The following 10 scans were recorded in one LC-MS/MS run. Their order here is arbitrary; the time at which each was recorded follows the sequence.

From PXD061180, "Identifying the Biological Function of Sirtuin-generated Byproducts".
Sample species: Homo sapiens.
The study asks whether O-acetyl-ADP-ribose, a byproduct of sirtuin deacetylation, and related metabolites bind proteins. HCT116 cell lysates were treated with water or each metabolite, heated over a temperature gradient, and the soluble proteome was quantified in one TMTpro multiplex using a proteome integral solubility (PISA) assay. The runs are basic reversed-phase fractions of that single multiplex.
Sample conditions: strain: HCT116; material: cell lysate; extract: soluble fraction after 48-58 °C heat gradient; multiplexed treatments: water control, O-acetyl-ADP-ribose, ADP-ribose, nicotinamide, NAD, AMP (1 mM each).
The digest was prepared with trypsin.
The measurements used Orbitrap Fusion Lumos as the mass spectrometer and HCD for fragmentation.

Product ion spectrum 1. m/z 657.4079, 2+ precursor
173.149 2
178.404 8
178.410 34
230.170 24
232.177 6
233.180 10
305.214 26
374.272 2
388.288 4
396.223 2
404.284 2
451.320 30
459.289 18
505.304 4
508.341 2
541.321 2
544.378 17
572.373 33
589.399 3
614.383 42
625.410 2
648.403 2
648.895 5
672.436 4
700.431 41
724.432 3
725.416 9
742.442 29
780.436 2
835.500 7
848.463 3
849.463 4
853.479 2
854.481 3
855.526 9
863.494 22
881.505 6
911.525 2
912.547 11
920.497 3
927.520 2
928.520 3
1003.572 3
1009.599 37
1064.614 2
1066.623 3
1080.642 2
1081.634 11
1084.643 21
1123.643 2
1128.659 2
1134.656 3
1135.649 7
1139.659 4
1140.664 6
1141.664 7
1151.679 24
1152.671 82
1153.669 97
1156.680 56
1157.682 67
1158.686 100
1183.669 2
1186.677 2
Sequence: (tmtpro)-PGLSFGK(tmtpro)
Match probability: 0.95
Peak assignments:
305.214,cleaved tag
374.272,a1
451.320,y1
459.289,b2
508.341,y2
544.378,a3
572.373,b3
648.403,prec-H2O(2+)
648.895,prec-NH3(2+)
724.432,y4-H2O
725.416,y4-NH3
742.442,y4
835.500,a6
855.526,y5
863.494,b6
912.547,y6
Elution time: 21.5 minutes

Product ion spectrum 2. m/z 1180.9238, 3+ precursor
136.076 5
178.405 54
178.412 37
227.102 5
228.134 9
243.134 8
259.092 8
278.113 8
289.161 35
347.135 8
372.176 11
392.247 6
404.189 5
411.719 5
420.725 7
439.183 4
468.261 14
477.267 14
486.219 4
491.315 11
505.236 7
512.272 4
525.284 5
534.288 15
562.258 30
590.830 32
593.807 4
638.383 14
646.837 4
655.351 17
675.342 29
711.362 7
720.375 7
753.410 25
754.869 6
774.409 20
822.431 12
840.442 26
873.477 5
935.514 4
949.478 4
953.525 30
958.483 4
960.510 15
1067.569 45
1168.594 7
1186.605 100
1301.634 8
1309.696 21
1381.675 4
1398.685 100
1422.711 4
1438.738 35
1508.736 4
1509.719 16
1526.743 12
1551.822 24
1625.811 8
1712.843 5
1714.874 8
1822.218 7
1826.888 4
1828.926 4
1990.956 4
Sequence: (tmtpro)-SVFDSLNLEEIYNSVQPDPESVVLGTDGGR
Match probability: 0.99
Peak assignments:
136.076,immonium Y
227.102,internal PE
228.134,internal LN
243.134,internal LE
259.092,internal EE
278.113,internal YN
289.161,y3
372.176,internal LEE
392.247,b1
404.189,y4
439.183,internal PDPE
486.219,internal NLEE
491.315,b2
505.236,y5
512.272,internal PESVV
562.258,y6
593.807,y12(2+)
638.383,b3
675.342,y7
753.410,b4
754.869,y15-H2O(2+)
774.409,y8
822.431,b5-H2O
840.442,b5
873.477,y9
935.514,b6-H2O
953.525,b6
960.510,y10
1067.569,b7
1168.594,y12-H2O
1186.605,y12
1301.634,y13
1309.696,b9
1398.685,y14
1438.738,b10
1508.736,y15-H2O
1509.719,y15-NH3
1526.743,y15
1551.822,b11
1625.811,y16
1712.843,y17
1714.874,b12
1826.888,y18
1828.926,b13
Elution time: 84.5 minutes

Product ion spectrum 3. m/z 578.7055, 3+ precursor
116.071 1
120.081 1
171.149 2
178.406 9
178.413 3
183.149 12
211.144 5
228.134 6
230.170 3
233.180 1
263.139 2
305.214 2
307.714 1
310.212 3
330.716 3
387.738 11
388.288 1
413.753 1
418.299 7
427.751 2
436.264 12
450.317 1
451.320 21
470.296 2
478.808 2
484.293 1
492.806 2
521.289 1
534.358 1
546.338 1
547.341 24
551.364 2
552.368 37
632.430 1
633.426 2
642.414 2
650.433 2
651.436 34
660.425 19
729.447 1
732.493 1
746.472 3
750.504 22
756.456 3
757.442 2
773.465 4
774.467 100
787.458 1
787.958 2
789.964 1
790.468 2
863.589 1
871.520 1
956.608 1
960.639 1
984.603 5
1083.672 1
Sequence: (tmtpro)-LEINPLVVTK(tmtpro)
Match probability: 0.99
Peak assignments:
183.149,internal PL-CO
211.144,internal PL
228.134,internal IN
305.214,cleaved tag
310.212,internal PLV
418.299,b1
451.320,y1
534.358,y2-H2O
547.341,b2
552.368,y2
632.430,a3
633.426,y3-H2O
642.414,b3-H2O
651.436,y3
660.425,b3
732.493,y4-H2O
746.472,a4
750.504,y4
756.456,b4-H2O
757.442,b4-NH3
774.467,b4
863.589,y5
871.520,b5
956.608,a6
960.639,y6
984.603,b6
1083.672,b7
Elution time: 82.5 minutes

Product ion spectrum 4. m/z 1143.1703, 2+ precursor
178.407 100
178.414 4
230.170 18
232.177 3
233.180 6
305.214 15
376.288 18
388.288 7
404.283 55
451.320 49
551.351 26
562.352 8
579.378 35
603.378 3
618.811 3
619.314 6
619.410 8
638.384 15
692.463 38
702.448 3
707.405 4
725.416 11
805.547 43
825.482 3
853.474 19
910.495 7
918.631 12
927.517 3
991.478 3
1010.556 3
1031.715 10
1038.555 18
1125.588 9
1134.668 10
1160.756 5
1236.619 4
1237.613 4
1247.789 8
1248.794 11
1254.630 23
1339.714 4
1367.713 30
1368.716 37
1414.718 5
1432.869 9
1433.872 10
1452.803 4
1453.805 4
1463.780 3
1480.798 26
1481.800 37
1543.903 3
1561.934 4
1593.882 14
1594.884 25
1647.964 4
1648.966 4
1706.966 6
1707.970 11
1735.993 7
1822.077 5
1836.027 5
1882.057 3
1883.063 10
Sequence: (tmtpro)-VFSSQGQSELILLQK(tmtpro)
Match probability: 0.99
Peak assignments:
305.214,cleaved tag
376.288,a1
404.283,b1
451.320,y1
551.351,b2
562.352,y2-NH3
579.378,y2
638.384,b3
692.463,y3
707.405,b4-H2O
725.416,b4
805.547,y4
825.482,a5
853.474,b5
910.495,b6
918.631,y5
1010.556,a7
1031.715,y6
1038.555,b7
1125.588,b8
1134.668,prec-NH3(2+)
1160.756,y7
1236.619,b9-H2O
1237.613,b9-NH3
1247.789,y8
1248.794,y8 isotope
1254.630,b9
1339.714,a10
1367.713,b10
1368.716,b10 isotope
1432.869,y10
1433.872,y10 isotope
1452.803,a11
1453.805,a11 isotope
1463.780,b11-NH3
1480.798,b11
1481.800,b11 isotope
1543.903,y11-NH3
1593.882,b12
1594.884,b12 isotope
1647.964,y12
1648.966,y12 isotope
1706.966,b13
1707.970,b13 isotope
1882.057,y14
Elution time: 83.5 minutes

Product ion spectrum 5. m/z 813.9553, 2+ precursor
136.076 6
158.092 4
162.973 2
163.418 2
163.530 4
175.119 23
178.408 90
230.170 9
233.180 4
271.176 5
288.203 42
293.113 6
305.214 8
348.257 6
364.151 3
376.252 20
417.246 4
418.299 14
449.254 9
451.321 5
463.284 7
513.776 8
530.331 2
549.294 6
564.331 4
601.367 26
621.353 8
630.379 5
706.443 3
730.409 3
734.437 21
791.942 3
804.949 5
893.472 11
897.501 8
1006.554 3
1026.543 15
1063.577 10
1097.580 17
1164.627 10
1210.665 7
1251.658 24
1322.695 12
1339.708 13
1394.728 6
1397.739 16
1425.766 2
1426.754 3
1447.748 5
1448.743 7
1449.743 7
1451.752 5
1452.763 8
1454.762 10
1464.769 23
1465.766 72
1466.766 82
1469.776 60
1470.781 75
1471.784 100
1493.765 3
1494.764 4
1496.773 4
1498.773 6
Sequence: (tmtpro)-ASTGIYEALELR
Match probability: 0.99
Peak assignments:
136.076,immonium Y
158.092,y1-NH3
175.119,y1
271.176,y2-NH3
288.203,y2
305.214,cleaved tag
348.257,a1
364.151,internal YEA
376.252,b1
417.246,y3
463.284,b2
530.331,y4
564.331,b3
601.367,y5
621.353,b4
706.443,a5
730.409,y6
734.437,b5
804.949,prec-H2O(2+)
893.472,y7
897.501,b6
1006.554,y8
1026.543,b7
1063.577,y9
1097.580,b8
1164.627,y10
1210.665,b9
1251.658,y11
1339.708,b10
Elution time: 58.3 minutes

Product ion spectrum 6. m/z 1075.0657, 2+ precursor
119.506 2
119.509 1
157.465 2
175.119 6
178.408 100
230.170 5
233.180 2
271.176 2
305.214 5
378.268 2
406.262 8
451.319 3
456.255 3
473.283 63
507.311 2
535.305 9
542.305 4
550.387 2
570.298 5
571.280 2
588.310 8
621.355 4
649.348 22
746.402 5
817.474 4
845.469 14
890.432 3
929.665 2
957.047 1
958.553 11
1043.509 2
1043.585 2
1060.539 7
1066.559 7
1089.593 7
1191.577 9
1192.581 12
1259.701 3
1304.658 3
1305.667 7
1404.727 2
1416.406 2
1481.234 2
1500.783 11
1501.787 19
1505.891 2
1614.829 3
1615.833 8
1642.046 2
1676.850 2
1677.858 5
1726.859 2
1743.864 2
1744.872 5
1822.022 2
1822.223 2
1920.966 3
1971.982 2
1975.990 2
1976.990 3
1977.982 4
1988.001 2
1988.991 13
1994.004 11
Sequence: (tmtpro)-TENPVIMGLSSQN(deam)GQLR
Match probability: 0.99
Peak assignments:
175.119,y1
271.176,y2-NH3
305.214,cleaved tag
378.268,a1
406.262,b1
456.255,y4-NH3
473.283,y4
507.311,a2
535.305,b2
571.280,y5-NH3
588.310,y5
621.355,a3
649.348,b3
746.402,b4
817.474,a5
845.469,b5
890.432,y8
958.553,b6
1043.509,y10-NH3
1060.539,y10
1066.559,prec-NH3(2+)
1089.593,b7
1191.577,y11
1192.581,y11 isotope
1259.701,b9
1304.658,y12
1500.783,y14
1501.787,y14 isotope
1614.829,y15
1676.850,b13
1743.864,y16
Elution time: 51.5 minutes

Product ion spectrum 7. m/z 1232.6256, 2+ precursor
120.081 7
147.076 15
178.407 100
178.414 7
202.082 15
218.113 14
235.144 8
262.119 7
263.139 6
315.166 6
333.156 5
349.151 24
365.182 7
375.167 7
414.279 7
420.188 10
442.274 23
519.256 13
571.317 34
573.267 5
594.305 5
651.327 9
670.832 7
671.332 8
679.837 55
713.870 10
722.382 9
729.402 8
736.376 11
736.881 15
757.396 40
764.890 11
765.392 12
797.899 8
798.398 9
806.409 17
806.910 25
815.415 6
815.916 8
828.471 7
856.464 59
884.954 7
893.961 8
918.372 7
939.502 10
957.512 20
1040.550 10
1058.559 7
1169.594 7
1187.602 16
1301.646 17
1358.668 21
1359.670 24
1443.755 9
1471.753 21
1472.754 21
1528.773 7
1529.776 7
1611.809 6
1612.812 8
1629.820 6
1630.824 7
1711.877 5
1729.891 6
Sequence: (tmtpro)-HEWVTTENGIGTVGISNFAQ
Match probability: 0.99
Peak assignments:
120.081,immonium F
147.076,y1
202.082,internal SN
218.113,y2
262.119,internal NF
315.166,internal ISN
333.156,internal NFA
349.151,internal SNF
365.182,y3
414.279,a1
420.188,internal SNFA
442.274,b1
571.317,b2
729.402,a3
757.396,b3
764.890,b11(2+)
765.392,b11(2+) isotope
806.409,b12-H2O(2+)
806.910,b12-H2O(2+) isotope
815.415,b12(2+)
815.916,b12(2+) isotope
828.471,a4
856.464,b4
884.954,b14-NH3(2+)
939.502,b5-H2O
957.512,b5
1040.550,b6-H2O
1058.559,b6
1169.594,b7-H2O
1187.602,b7
1301.646,b8
1358.668,b9
1359.670,b9 isotope
1443.755,a10
1471.753,b10
1472.754,b10 isotope
1528.773,b11
1529.776,b11 isotope
1611.809,b12-H2O
1612.812,b12-H2O isotope
1629.820,b12
1630.824,b12 isotope
1711.877,b13-NH3
Elution time: 64.8 minutes

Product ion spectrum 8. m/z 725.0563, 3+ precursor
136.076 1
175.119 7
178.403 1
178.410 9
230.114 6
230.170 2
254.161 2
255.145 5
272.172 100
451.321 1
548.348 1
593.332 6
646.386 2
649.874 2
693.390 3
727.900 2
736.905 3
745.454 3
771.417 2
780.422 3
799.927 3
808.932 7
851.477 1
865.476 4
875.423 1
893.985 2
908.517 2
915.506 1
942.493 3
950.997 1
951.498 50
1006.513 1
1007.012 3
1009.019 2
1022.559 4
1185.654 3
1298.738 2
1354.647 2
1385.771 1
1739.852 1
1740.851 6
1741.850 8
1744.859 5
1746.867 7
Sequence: (tmtpro)-SRPPASVGELSSSGLGDPR
Match probability: 0.99
Peak assignments:
175.119,y1
254.161,y2-H2O
255.145,y2-NH3
272.172,y2
548.348,b2
593.332,b9(2+)
649.874,b10(2+)
693.390,b11(2+)
727.900,b12-H2O(2+)
736.905,b12(2+)
771.417,b13-H2O(2+)
780.422,b13(2+)
799.927,b14-H2O(2+)
808.932,b14(2+)
865.476,b15(2+)
875.423,y9
893.985,b16(2+)
942.493,b17-H2O(2+)
951.498,b17(2+)
1185.654,b9
1298.738,b10
1385.771,b11
Elution time: 22.4 minutes

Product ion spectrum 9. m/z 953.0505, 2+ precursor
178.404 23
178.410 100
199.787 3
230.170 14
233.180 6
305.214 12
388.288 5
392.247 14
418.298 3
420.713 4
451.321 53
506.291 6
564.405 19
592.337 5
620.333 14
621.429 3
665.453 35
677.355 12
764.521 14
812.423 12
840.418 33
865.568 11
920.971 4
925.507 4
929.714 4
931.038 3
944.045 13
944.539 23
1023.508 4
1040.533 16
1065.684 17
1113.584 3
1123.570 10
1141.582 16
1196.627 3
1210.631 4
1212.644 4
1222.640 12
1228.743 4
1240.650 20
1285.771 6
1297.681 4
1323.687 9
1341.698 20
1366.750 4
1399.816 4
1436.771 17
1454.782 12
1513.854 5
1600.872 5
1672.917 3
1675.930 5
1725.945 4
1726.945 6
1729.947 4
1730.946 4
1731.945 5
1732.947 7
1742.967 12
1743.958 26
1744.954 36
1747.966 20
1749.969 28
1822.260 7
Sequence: (tmtpro)-SNNGYLSTVTIK(tmtpro)
Match probability: 0.99
Peak assignments:
305.214,cleaved tag
392.247,b1
451.321,y1
506.291,b2
564.405,y2
592.337,a3
620.333,b3
665.453,y3
677.355,b4
764.521,y4
812.423,a5
840.418,b5
865.568,y5
944.045,prec-H2O(2+)
944.539,prec-NH3(2+)
1023.508,b7-NH3
1040.533,b7
1065.684,y7
1113.584,a8
1123.570,b8-H2O
1141.582,b8
1222.640,b9-H2O
1228.743,y8
1240.650,b9
1285.771,y9
1323.687,b10-H2O
1341.698,b10
1399.816,y10
1436.771,b11-H2O
1454.782,b11
1513.854,y11
Elution time: 43.8 minutes

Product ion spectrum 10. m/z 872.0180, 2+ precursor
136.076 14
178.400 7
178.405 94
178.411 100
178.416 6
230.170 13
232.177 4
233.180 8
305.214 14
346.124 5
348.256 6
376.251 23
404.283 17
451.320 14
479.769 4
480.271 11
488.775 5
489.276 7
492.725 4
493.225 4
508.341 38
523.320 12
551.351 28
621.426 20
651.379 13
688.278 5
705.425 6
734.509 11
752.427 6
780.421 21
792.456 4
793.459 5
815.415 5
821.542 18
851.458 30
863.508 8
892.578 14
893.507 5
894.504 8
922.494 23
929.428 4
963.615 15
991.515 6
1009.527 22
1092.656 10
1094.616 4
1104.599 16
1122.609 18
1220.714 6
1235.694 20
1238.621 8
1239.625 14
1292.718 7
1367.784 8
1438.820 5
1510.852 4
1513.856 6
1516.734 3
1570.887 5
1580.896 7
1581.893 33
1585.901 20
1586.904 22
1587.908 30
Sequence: (tmtpro)-AFQEAASLLGK(tmtpro)
Match probability: 0.99
Peak assignments:
305.214,cleaved tag
348.256,a1
376.251,b1
451.320,y1
508.341,y2
523.320,b2
621.426,y3
651.379,b3
734.509,y4
752.427,a4
780.421,b4
821.542,y5
851.458,b5
863.508,prec-NH3(2+)
892.578,y6
894.504,a6
922.494,b6
963.615,y7
991.515,b7-H2O
1009.527,b7
1092.656,y8
1094.616,a8
1104.599,b8-H2O
1122.609,b8
1220.714,y9
1235.694,b9
1292.718,b10
1367.784,y10
Elution time: 82.7 minutes